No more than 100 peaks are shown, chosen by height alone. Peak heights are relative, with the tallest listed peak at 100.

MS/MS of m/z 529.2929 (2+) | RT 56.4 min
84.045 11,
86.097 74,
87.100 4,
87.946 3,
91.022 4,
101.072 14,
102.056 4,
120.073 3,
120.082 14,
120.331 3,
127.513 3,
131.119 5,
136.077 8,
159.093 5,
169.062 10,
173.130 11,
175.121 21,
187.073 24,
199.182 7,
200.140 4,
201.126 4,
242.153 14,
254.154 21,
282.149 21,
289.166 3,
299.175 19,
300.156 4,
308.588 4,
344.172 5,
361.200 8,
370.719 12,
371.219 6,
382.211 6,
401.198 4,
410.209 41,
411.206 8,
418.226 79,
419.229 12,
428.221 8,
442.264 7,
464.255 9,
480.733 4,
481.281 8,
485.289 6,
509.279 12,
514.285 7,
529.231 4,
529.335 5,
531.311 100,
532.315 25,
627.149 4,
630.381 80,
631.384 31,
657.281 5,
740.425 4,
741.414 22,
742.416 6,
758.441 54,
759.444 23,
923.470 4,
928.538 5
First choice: EGLQVLGWR
Posterior probability: 99%
Not ruled out: none in contention
Mods: none | Elemental formula: C48H76N14O13 | Mass error: -0.4 ppm | Intensity explained: 80% | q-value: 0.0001 | Residues the ladder does not order: none
Peaks accounted for:
531.311 → y4
630.381 → y5
418.226 → y3
86.097 → immonium L/I
758.441 → y6
410.209 → b4-18
631.384 → y5 isotope
532.315 → y4 isotope
187.073 → b2
759.444 → y6 isotope
741.414 → y6-17
175.121 → y1
282.149 → b3-18
299.175 → internal-GLQ
242.153 → internal-LQ
101.072 → immonium Q
419.229 → y3 isotope
509.279 → b5-18
84.045 → immonium E-18
169.062 → b2-18
361.200 → y2
428.221 → b4
514.285 → y4-17
742.416 → y6-17 isotope
928.538 → y8
344.172 → y2-17
159.093 → immonium W
102.056 → a1
300.156 → b3
401.198 → y3-17
87.100 → immonium L/I isotope

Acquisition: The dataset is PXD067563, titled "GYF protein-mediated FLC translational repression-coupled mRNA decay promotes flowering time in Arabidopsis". The specimen is from Arabidopsis thaliana. Recorded for this sample: material: seedlings; time: 1 week old; genotype: wild type; treatment: GFP-Trap pull-down; extract: GFP-Trap immunoprecipitate, on-bead digest. The digestion used trypsin. Spectra were acquired by HCD fragmentation; the instrument was Orbitrap Eclipse.